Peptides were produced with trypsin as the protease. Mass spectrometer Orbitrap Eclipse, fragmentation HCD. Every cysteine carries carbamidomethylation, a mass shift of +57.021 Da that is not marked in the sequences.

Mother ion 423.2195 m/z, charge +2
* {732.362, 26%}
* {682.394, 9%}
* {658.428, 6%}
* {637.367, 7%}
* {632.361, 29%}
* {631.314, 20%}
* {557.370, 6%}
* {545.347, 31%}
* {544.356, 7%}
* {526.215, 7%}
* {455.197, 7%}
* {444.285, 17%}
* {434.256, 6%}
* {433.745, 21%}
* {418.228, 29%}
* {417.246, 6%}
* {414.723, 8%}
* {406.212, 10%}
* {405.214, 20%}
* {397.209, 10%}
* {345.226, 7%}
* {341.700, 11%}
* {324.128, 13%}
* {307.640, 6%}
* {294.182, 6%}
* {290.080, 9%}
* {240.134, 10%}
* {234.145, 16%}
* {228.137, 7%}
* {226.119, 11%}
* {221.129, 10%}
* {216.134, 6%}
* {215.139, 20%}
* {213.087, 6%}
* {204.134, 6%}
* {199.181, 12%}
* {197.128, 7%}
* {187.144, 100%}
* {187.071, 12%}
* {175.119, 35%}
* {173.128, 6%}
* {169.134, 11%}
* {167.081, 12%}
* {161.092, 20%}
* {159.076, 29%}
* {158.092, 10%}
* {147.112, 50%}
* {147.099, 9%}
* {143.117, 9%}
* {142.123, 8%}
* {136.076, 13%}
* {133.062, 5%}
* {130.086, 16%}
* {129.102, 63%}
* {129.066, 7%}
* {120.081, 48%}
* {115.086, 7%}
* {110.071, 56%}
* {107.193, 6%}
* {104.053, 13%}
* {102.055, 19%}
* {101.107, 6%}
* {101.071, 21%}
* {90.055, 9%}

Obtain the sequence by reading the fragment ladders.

Precursor (2+) at m/z 423.2195: neutral mass 844.424 Da.

From the C-terminus, the y series, with water plus one proton (19.018) as its origin:
y1 147.112: +128.094 = K
y2 234.145: +87.033 = S
y3 397.209: +163.064 = Y
y5 631.314: +234.105 = perhaps A + Y, or F + S, or H + P (order unknown)
y6 732.362: +101.048 = T
From the last y ion up to MH+: 113.07 = L/I

Result: LT<234.105>YSK, incomplete where a mass is shown. Read L as L or I.

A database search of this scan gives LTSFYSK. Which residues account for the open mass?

Gap 234.105 -> SF (234.100)
Calculated mass 844.433 Da; observed 844.424 Da.

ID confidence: 90%
Matched peaks:
a2: 187.144
y1-H2O: 129.102
y1: 147.112
imm F: 120.081
y6: 732.362
b2: 215.139
y5: 631.314
y1-NH3: 130.086
y2: 234.145
imm Y: 136.076
y3: 397.209
b2-H2O: 197.128
y2-H2O: 216.134
imm K: 101.107
y5-NH3++: 307.640